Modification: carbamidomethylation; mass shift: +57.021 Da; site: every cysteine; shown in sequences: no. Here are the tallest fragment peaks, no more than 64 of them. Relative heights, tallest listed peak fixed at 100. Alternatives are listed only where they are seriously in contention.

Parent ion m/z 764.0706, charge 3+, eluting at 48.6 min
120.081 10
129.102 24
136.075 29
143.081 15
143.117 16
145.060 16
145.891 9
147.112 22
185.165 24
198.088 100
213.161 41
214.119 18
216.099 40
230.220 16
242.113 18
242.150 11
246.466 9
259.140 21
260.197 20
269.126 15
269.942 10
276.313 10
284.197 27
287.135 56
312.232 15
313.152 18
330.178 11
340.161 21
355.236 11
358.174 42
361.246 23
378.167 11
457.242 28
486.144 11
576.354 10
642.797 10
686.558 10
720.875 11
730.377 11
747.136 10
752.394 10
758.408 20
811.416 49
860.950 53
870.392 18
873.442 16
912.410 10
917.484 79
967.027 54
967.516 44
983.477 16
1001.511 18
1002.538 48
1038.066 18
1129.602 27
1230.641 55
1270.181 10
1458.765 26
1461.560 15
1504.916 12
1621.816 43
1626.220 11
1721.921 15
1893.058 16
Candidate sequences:
1) GSAAAVIVYDITKQDSFYTLK, very high
Modifications: none | Elemental formula: C105H164N24O33 | Theoretical neutral mass: 2289.1893 Da | Cleavages seen: 16 of 20 | Taxon: Homo sapiens | Order not shown by the fragments: G1-S2, D10-I11, S16-Y18
Peak assignments: y1 = 147.11; y2 = 260.20; y3 = 361.25; y6 = 758.41; y7 = 873.44; y8 = 1001.51; y9 = 1129.60; y10 = 1230.64; y12 = 1458.77; y13 = 1621.82; y13++ = 811.42; y14++ = 860.95; y15++ = 917.48; y16++ = 967.03; y17++ = 1002.54; y18++ = 1038.07; b2 = 145.06; b3 = 216.10; b4 = 287.14; b5 = 358.17; b6 = 457.24; y1-H2O = 129.10; y8-H2O = 983.48; y12-H2O++ = 720.88; b3-H2O = 198.09; b4-H2O = 269.13; b5-H2O = 340.16; a4 = 259.14; a5 = 330.18; int. AA = 143.08; int. VI-CO = 185.17; int. VI = 213.16; int. AAA = 214.12; int. AAV = 242.15; int. AVI = 284.20; int. VIV = 312.23; int. AAVI = 355.24; int. VYD = 378.17; Imm-F = 120.08; Imm-Y = 136.08

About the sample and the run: Origin (species): Homo sapiens. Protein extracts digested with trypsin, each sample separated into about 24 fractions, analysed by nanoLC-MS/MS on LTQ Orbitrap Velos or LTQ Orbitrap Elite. Protease used: trypsin. Peptide fragmentation: HCD.